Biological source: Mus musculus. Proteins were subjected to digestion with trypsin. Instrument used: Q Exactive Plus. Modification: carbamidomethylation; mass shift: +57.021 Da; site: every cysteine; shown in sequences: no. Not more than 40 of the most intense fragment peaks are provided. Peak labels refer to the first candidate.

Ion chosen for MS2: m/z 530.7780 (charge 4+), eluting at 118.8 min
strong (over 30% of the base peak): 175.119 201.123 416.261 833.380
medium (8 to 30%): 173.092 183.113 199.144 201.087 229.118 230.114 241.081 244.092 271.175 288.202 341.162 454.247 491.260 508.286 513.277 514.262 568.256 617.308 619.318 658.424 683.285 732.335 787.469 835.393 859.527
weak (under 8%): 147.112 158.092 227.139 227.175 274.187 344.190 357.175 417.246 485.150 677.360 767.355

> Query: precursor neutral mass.
2119.083 Da, found by subtracting 1.00728 from the m/z and multiplying the difference by 4.

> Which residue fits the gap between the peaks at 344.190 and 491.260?
The distance between the peaks is 147.070, which fits the residue mass of phenylalanine (F), 147.068.

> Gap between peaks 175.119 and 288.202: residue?
The spacing comes out at 113.083. That corresponds to leucine or isoleucine (L/I), residue mass 113.084.

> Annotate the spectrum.
y1 +R = 175.119, y2 +I = 288.202, y3 +E = 417.246, y5 +KL = 658.424, y6 +E = 787.469, y8++ +DI = 508.286, b3 +KSQ = 344.190, b4 +F = 491.260, b5 +Q = 619.318, y1-NH3 = 158.092, y2-NH3 = 271.175, QVE internal = 357.175

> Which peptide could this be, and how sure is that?
KSQFQVEEEDIEKLEIR - 0.99

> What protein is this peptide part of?
Ras GTPase-activating protein 2 (Rasa2, P58069), residues 237 to 253.

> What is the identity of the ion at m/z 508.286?
m/z 508.286: y8++, the last 8 residues (DIEKLEIR), charge 2+.

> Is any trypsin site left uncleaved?
Yes, 2; the enzyme did not cut after K1 and K13.